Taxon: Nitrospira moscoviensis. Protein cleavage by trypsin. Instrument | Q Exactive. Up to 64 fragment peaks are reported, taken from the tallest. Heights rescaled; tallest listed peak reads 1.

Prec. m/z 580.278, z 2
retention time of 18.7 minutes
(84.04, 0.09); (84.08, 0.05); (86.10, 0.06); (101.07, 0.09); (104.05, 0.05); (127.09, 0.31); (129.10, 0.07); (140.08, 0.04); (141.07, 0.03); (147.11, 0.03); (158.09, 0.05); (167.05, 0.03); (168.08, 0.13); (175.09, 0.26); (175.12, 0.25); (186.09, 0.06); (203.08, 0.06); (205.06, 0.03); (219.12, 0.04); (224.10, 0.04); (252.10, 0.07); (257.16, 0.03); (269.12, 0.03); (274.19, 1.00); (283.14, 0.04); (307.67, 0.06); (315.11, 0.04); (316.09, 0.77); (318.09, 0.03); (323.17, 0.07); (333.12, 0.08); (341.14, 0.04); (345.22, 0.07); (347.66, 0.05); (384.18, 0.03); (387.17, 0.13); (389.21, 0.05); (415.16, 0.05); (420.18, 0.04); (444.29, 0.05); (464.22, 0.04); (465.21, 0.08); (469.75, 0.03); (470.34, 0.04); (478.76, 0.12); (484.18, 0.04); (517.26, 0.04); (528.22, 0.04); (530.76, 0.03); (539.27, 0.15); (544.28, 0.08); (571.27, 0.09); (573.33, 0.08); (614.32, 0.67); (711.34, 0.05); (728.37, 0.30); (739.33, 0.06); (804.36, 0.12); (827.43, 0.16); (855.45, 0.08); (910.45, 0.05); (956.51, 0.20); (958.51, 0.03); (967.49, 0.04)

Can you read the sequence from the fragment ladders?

The precursor, m/z 580.278 with charge state 2+, has neutral mass 1158.541 Da.

y series | from C-terminus | start H2O + H+ (19.018):
y1 175.12: +156.10 = R
y2 274.19: +99.07 = V
y3 389.21: +115.02 = D
y4 517.26: +128.05 = Q
y5 614.32: +97.06 = P
y6 728.37: +114.05 = N
y7 827.43: +99.06 = V
Going from the last y ion to the whole peptide (MH+): 332.12 = a gap, left open

b ladder, read from the N-terminal end, beginning with a proton (1.007):
b2 186.09: +185.08 = a gap (could be A + N, or G + Q, in either order)
b3 333.12: +147.03 = M(+15.99)

What the steps support is {185.08}M[Oxidation]VNPQDVR; they leave the rest open.

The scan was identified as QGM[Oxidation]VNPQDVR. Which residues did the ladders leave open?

The gap of 185.08 is QG, calculated 185.080.
The peptide's calculated mass is 1158.545 Da.

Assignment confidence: 99%
Fragment matches: 84.04 [Q-NH3 immonium]; 101.07 [a(1)+]; 104.05 [M immonium]; 158.09 [a(2)+]; 168.08 [b(2)-H2O+]; 175.12 [y(1)+]; 186.09 [b(2)+]; 205.06 [internal-GM[Oxidation]]; 257.16 [y(2)-NH3+]; 269.12 [b(3)-CH4SO+]; 274.19 [y(2)+]; 307.67 [y(5)++]; 315.11 [b(3)-H2O+]; 316.09 [b(3)-NH3+]; 333.12 [b(3)+]; 341.14 [internal-PQD]; 389.21 [y(3)+]; 415.16 [b(4)-NH3+]; 517.26 [y(4)+]; 528.22 [b(5)-H2O+]; 571.27 [prec-H2O++]; 614.32 [y(5)+]; 711.34 [y(6)-NH3+]; 728.37 [y(6)+]; 827.43 [y(7)+]; 967.49 [y(9)-CH4SO+]